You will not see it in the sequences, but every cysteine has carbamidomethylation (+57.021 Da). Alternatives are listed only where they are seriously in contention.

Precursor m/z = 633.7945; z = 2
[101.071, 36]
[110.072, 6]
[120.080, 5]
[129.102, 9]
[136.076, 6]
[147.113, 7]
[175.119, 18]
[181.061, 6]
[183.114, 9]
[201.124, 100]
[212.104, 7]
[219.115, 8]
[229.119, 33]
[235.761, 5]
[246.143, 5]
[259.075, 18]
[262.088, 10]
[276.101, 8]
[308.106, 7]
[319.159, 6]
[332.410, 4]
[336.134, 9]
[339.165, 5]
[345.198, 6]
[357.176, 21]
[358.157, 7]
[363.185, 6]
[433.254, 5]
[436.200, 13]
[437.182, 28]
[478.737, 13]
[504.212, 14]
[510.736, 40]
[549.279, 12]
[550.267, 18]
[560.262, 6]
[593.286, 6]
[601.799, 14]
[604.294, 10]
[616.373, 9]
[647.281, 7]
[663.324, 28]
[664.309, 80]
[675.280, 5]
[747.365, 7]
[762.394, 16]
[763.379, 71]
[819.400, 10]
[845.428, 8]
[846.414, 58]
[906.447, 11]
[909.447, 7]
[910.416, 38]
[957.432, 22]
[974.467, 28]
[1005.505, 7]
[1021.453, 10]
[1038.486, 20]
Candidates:
1) DLQM(ox)VN(deam)ITCR (prob. 0.90)
Mods: oxidation on M4 and deamidation on N6
Error: +0.0 ppm
Protein match: Prohibitin-2 (PHB2, P50085)
Position in protein: 115-124
Order not fixed by the main ion series: D1-L2, T8-C9
Ion assignments: 101.071 [imm(Q)] | 175.119 [y1] | 201.124 [a2] | 229.119 [b2] | 262.088 [TC internal] | 276.101 [QM(ox) internal] | 339.165 [b3-H2O] | 357.176 [b3] | 436.200 [y3] | 504.212 [b4] | 510.736 [y8-H2O^2+] | 549.279 [y4] | 601.799 [precursor-CH4SO^2+] | 647.281 [y5-NH3] | 664.309 [y5] | 763.379 [y6] | 846.414 [y7-CH4SO] | 910.416 [y7] | 1021.453 [y8-NH3] | 1038.486 [y8]

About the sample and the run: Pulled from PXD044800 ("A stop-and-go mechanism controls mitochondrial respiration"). The specimen is from Saccharomyces cerevisiae. Conditions of this sample: material: mitochondria. The peptides come from proteins digested with trypsin. Instrument for these spectra: Orbitrap Exploris 480.